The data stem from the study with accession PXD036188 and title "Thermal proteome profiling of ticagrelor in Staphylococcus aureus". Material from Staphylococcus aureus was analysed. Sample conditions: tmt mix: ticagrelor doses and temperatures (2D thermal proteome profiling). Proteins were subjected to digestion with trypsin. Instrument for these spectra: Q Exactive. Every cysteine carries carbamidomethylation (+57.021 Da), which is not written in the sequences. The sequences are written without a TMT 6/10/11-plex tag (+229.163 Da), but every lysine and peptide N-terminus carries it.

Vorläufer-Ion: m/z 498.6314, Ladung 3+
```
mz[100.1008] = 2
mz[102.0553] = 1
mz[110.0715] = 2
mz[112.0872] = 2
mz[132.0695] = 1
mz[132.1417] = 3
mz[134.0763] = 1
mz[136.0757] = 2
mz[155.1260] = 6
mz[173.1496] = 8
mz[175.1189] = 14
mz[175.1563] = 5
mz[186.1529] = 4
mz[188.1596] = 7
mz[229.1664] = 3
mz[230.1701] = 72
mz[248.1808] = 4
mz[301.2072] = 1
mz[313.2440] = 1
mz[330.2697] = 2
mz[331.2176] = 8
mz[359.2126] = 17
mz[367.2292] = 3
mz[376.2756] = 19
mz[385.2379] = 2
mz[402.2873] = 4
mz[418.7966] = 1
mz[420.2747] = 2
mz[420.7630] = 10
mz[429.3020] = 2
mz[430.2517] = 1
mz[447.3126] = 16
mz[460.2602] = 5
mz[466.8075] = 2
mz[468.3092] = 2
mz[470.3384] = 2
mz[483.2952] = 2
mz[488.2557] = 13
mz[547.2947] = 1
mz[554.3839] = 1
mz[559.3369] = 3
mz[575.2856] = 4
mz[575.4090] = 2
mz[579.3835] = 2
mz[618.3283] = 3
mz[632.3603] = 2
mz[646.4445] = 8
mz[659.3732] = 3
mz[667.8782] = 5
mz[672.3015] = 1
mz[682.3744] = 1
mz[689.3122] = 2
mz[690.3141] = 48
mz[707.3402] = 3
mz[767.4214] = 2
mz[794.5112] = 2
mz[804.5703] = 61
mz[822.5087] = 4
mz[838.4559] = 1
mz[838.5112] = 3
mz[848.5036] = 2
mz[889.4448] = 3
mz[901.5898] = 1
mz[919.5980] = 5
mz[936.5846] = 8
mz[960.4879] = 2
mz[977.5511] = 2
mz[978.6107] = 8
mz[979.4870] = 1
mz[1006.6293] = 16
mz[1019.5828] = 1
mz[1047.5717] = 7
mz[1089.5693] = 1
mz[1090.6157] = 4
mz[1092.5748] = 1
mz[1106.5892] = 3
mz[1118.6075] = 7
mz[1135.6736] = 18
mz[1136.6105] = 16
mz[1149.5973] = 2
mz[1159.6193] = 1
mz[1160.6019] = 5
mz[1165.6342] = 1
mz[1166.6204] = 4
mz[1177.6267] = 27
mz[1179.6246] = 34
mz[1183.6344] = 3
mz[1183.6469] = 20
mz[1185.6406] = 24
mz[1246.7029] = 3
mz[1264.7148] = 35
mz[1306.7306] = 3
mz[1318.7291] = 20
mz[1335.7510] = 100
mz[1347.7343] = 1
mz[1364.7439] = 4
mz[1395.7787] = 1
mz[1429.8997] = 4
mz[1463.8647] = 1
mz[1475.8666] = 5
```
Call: EESDKAK 99%
PTMs: only the fixed ones
Fragment ions: {"imm(E)": 102.0553, "tag ion": 230.1701, "a1+": 331.2176, "b1+": 359.2126, "y1+": 376.2756, "y2-H2O+": 429.3020, "y2+": 447.3126, "a2+": 460.2602, "b2+": 488.2557, "a3+": 547.2947, "y6-H2O++": 559.3369, "b3+": 575.2856, "b4-H2O+": 672.3015, "b4+": 690.3141, "y3+": 804.5703, "y4-H2O+": 901.5898, "y4+": 919.5980, "y5+": 1006.6293, "a5+": 1019.5828, "b5+": 1047.5717, "a6+": 1090.6157, "b6+": 1118.6075, "y6+": 1135.6736}